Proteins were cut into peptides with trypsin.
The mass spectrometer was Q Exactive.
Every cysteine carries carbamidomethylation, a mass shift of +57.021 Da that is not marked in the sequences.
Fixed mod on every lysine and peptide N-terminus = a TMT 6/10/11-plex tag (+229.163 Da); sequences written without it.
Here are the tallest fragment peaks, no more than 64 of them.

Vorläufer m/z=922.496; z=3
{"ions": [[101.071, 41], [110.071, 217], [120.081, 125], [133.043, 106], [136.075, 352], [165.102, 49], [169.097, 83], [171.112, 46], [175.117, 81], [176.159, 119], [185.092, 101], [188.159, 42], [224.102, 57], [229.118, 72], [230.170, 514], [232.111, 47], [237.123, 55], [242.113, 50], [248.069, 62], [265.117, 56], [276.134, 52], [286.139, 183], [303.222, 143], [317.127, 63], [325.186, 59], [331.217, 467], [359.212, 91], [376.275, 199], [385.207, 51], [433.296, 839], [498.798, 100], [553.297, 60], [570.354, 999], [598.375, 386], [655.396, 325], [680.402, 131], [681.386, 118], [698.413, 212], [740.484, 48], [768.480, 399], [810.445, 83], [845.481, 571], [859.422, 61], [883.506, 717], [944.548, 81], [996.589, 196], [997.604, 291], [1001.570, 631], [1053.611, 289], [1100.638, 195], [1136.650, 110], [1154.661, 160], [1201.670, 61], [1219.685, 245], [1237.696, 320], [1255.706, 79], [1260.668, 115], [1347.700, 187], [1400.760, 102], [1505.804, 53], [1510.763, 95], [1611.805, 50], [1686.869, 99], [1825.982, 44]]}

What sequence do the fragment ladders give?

For precursor m/z 922.496 and charge 3+: neutral mass 2764.466 Da.

For the y series, read from the C-terminus and start from water plus a proton (19.018):
y1 376.275: +357.257 = K(+229.16)
y2 433.296: +57.021 = G
y3 570.354: +137.058 = H
y4 698.413: +128.059 = Q
y5 845.481: +147.068 = F
y6 944.548: +99.067 = V
y7 1001.570: +57.022 = G
y8 1100.638: +99.068 = V
y9 1260.668: +160.030 = C(+57.02)
y10 1347.700: +87.032 = S
y11 1510.763: +163.063 = Y
y12 1611.805: +101.042 = T
Last y -> MH+ (whole peptide): 1153.67 = a gap (residues unknown)

b ions read from the N-terminal end; the starting point is a proton (1.007):
b1 331.217: +330.210 = T with the terminal +229.16
b ion 598.375: +267.158 = a gap (residues unknown)
b ion 655.396: +57.021 = G
b ion 768.480: +113.084 = L/I
b ion 883.506: +115.026 = D
b ion 996.589: +113.083 = L/I
b ion 1053.611: +57.022 = G
b ion 1154.661: +101.050 = T
b ion 1255.706: +101.045 = T
b ion 1505.804: +250.098 = perhaps S + Y (order unknown)

The steps fix T[267.158 Da]GLDLGTTYSCVGVFQHGK, where a mass stands for residues that they leave open. Mass does not tell L from I, so L stands for either.

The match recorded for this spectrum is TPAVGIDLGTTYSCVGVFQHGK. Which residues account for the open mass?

267.158 = PAV (calculated 267.158)
The peptide's calculated mass is 2764.462 Da.

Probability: 99%
Fragment matches:
- 570.354: y3+
- 433.296: y2+
- 883.506: b7+
- 1001.570: y7+
- 845.481: y5+
- 230.170: whole tag
- 331.217: b1+
- 768.480: b6+
- 598.375: b4+
- 136.075: Imm-Y
- 655.396: b5+
- 1237.696: b11-H2O+
- 1053.611: b9+
- 110.071: Imm-H
- 698.413: y4+
- 376.275: y1+
- 996.589: b8+
- 1100.638: y8+
- 1347.700: y10+
- 286.139: GID internal
- 1154.661: b10+
- 303.222: a1+
- 680.402: y4-H2O+
- 120.081: Imm-F
- 681.386: y4-NH3+
- 1260.668: y9+
- 1136.650: b10-H2O+
- 133.043: Imm-C(cam)
- 1400.760: b12-H2O+
- 1510.763: y11+
- 169.097: PA internal
- 944.548: y6+
- 1255.706: b11+
- 229.118: ID internal
- 317.127: CVG internal
- 248.069: SC internal
- 553.297: PAVGID internal
- 325.186: PAVG internal
- 265.117: TY internal
- 237.123: TY-CO internal
- 1505.804: b13+
- 276.134: FQ internal
- 385.207: VGID internal
- 1611.805: y12+
- 740.484: a6+
- 171.112: AV internal
- 101.071: Imm-Q